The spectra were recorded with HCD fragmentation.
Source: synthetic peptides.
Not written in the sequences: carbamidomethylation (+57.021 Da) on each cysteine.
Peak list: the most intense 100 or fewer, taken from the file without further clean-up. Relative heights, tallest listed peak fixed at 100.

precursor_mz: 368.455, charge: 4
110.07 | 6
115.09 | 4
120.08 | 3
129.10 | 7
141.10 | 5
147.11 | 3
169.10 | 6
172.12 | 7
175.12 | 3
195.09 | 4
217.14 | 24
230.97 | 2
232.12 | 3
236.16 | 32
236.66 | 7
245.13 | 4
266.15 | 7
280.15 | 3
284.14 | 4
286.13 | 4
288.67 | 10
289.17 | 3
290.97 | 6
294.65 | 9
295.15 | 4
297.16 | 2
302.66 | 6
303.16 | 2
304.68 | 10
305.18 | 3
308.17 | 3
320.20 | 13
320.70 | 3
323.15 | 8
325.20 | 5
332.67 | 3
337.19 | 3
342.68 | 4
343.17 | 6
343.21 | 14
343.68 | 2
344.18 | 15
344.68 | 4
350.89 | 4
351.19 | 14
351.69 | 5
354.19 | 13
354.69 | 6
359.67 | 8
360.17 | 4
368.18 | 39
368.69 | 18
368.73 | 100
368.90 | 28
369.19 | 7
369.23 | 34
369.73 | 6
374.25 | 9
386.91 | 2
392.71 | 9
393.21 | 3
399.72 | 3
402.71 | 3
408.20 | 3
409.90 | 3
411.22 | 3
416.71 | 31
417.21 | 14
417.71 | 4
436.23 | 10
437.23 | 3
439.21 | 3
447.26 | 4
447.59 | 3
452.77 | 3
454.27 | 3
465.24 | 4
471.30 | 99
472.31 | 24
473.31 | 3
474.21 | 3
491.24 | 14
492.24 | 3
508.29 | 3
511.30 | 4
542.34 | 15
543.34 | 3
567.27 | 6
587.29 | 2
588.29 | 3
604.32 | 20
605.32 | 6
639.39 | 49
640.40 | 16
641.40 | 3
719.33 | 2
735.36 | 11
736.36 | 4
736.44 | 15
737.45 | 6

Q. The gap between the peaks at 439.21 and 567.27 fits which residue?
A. Between the peaks lies a gap of 128.06, matching glutamine (Q), for which the residue mass is 128.06.

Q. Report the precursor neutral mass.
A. The neutral mass is 1469.791 Da, from (m/z − 1.00728) × 4.

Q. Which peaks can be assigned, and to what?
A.
147.11  y1 +K
374.25  y3 +AR
471.30  y4 +P
236.16  y4++
542.34  y5 +A
639.39  y6 +P
320.20  y6++
736.44  y7 +P
452.77  y9++ +PA
447.26  y13+++
245.13  b2 +ML
439.21  b4 +GH
567.27  b5 +Q
284.14  b5++
332.67  b6++ +P
735.36  b7 +A
416.71  b8++ +P
465.24  b9++ +P
129.10  y1-H2O
454.27  y4-NH3
508.29  y10-NH3++
359.67  b7-NH3++
408.20  b8-NH3++
217.14  a2
411.22  a4
141.10  PA-CO internal
169.10  PA internal
195.09  GH internal
266.15  PAP internal
297.16  QPA internal
308.17  LGH internal
323.15  GHQ internal
325.20  PAR internal
436.23  LGHQ internal
110.07  imm. H
236.66  y4++ iso1
320.70  y6++ iso1
360.17  b7-NH3++ iso1
417.21  b8++ iso1
417.71  b8++ iso2
437.23  LGHQ internal iso1
447.59  y13+++ iso1
472.31  y4 iso1
473.31  y4 iso2
543.34  y5 iso1
640.40  y6 iso1
641.40  y6 iso2
736.36  b7 iso1
737.45  y7 iso1

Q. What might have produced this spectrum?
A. MLGHQPAPPAPARK
Assignment confidence: firm, 99%

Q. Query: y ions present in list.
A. y1, y3, y4, y5, y6, y7, y9 and y13.